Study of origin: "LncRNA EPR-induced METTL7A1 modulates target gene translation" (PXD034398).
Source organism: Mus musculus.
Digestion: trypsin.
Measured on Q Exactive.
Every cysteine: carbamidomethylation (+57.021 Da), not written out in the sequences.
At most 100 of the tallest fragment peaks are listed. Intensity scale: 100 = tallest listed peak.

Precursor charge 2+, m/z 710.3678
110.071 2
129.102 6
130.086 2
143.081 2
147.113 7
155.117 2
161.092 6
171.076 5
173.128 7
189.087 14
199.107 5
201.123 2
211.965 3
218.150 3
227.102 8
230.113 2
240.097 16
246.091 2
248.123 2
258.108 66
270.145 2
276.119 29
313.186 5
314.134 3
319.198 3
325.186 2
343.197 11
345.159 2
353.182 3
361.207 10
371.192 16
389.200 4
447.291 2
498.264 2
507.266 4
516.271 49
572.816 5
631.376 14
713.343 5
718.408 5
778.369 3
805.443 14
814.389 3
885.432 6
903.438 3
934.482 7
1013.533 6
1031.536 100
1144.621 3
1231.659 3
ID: TSSLPESSPSKTAK - near certain, 99%
Modifications: none | Monoisotopic mass: 1418.7253 Da | Error: -3.0 ppm | Intensity explained: 84% | Source protein: LIM domain and actin-binding protein 1 (Lima1, Q9ERG0) | Protein's organism: Mus musculus | Neutral mass: 1418.721 Da | Stretches of unproven order: T1-S2, P9-S10
Assignments: 129.102 -> y1-H2O; 130.086 -> y1-NH3; 147.113 -> y1; 161.092 -> a2; 171.076 -> b2-H2O; 189.087 -> b2; 199.107 -> internal PE-CO; 201.123 -> y2-NH3; 218.150 -> y2; 227.102 -> internal PE; 248.123 -> a3; 258.108 -> b3-H2O; 276.119 -> b3; 313.186 -> internal PSK; 314.134 -> internal PES; 319.198 -> y3; 361.207 -> a4; 371.192 -> b4-H2O; 389.200 -> b4; 447.291 -> y4; 507.266 -> y10-H2O²⁺; 516.271 -> y10²⁺; 572.816 -> y11²⁺; 631.376 -> y6; 718.408 -> y7; 805.443 -> y8; 934.482 -> y9; 1013.533 -> y10-H2O; 1031.536 -> y10; 1144.621 -> y11; 1231.659 -> y12